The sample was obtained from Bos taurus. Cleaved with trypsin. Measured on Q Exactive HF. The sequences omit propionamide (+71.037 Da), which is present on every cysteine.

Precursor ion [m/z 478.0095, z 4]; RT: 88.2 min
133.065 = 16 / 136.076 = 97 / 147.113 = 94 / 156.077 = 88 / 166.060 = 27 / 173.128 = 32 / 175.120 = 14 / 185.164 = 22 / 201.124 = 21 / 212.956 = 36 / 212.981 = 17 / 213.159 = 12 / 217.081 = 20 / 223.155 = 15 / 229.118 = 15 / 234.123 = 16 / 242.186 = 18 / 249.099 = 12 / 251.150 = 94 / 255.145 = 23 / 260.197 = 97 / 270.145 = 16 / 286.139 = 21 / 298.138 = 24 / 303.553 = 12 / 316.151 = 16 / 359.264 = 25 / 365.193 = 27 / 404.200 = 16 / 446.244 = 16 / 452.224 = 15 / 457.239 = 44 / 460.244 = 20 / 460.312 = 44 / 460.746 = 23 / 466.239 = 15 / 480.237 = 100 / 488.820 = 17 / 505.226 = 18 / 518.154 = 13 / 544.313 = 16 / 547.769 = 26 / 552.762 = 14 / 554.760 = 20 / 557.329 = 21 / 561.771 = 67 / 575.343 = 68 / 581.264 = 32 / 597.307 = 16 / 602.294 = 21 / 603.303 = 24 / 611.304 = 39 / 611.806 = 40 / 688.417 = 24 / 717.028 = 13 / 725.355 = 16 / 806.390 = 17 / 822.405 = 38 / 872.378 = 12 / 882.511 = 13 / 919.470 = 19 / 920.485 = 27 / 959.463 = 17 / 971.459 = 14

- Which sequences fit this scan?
  IHNSELQHYVLDTVLK
Estimated confidence: very high, 99%

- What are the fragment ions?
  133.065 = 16 ? / 136.076 = 97 immonium Y / 147.113 = 94 y(1) / 156.077 = 88 ? / 166.060 = 27 ? / 173.128 = 32 internal-TV-CO / 175.120 = 14 ? / 185.164 = 22 internal-VL-CO / 201.124 = 21 internal-TV / 212.956 = 36 ? / 212.981 = 17 ? / 213.159 = 12 internal-VL / 217.081 = 20 internal-SE / 223.155 = 15 a(2) / 229.118 = 15 internal-LD / 234.123 = 16 ? / 242.186 = 18 y(2)-H2O / 249.099 = 12 ? / 251.150 = 94 b(2) / 255.145 = 23 ? / 260.197 = 97 y(2) / 270.145 = 16 ? / 286.139 = 21 ? / 298.138 = 24 internal-DTV-H2O / 303.553 = 12 ? / 316.151 = 16 internal-DTV / 359.264 = 25 y(3) / 365.193 = 27 b(3) / 404.200 = 16 ? / 446.244 = 16 ? / 452.224 = 15 b(4) / 457.239 = 44 ? / 460.244 = 20 ? / 460.312 = 44 y(4) / 460.746 = 23 ? / 466.239 = 15 ? / 480.237 = 100 b(8)^2+ / 488.820 = 17 ? / 505.226 = 18 ? / 518.154 = 13 ? / 544.313 = 16 y(9)^2+ / 547.769 = 26 ? / 552.762 = 14 b(9)-H2O^2+ / 554.760 = 20 ? / 557.329 = 21 y(5)-H2O / 561.771 = 67 b(9)^2+ / 575.343 = 68 y(5) / 581.264 = 32 b(5) / 597.307 = 16 ? / 602.294 = 21 b(10)-H2O^2+ / 603.303 = 24 ? / 611.304 = 39 b(10)^2+ / 611.806 = 40 b(10)^2+ 13C / 688.417 = 24 y(6) / 717.028 = 13 ? / 725.355 = 16 b(12)^2+ / 806.390 = 17 ? / 822.405 = 38 b(7) / 872.378 = 12 ? / 882.511 = 13 ? / 919.470 = 19 ? / 920.485 = 27 ? / 959.463 = 17 b(8) / 971.459 = 14 ?